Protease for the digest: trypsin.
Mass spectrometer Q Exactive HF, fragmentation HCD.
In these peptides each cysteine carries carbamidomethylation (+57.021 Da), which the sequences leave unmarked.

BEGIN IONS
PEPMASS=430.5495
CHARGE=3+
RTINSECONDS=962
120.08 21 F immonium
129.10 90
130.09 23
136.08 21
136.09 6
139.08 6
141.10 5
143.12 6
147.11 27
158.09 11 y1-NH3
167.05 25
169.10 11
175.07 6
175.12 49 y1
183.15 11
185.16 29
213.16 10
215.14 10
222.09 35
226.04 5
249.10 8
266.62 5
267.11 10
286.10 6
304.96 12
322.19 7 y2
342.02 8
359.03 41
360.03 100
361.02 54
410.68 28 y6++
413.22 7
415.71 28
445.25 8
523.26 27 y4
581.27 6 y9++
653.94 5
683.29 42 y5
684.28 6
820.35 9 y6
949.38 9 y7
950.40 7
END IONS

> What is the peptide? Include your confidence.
{"KVIEHCSNFR": "confident"}

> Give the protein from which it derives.
Protein zer-1 homolog (Zer1, Q80ZJ6), residues 762 to 771.

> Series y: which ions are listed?
y1, y2, y4, y5, y6, y7 and y9.